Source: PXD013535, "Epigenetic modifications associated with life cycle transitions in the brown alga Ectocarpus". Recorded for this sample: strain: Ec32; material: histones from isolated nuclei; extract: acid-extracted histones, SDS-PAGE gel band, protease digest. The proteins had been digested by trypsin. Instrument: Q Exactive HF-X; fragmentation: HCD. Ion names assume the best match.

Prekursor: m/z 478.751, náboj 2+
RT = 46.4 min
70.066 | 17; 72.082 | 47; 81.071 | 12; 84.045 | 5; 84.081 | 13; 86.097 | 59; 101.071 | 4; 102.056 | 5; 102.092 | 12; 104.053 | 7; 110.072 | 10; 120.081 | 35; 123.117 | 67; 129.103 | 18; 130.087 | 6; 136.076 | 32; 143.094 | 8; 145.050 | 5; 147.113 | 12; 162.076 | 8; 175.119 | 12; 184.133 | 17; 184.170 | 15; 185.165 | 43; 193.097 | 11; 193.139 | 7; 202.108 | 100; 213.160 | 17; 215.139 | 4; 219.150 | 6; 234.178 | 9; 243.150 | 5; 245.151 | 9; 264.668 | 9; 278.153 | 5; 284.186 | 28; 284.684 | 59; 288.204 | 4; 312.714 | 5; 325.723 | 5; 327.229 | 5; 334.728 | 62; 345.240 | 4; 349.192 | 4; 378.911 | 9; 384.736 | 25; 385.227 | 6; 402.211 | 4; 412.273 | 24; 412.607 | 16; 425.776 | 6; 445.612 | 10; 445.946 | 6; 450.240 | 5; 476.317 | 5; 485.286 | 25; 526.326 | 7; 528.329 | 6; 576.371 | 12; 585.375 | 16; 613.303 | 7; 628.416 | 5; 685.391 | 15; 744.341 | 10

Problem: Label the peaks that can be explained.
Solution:
72.082 → imm V
84.081 → imm K-NH3
86.097 → imm L/I
104.053 → imm M
129.103 → y1-H2O
130.087 → y1-NH3
136.076 → imm Y
147.113 → y1
185.165 → a2
213.160 → b2
278.153 → y2
349.192 → y3
450.240 → y4
613.303 → y5
744.341 → y6

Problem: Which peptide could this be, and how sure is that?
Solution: VLMYTAMK 0.99

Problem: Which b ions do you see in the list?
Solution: b2.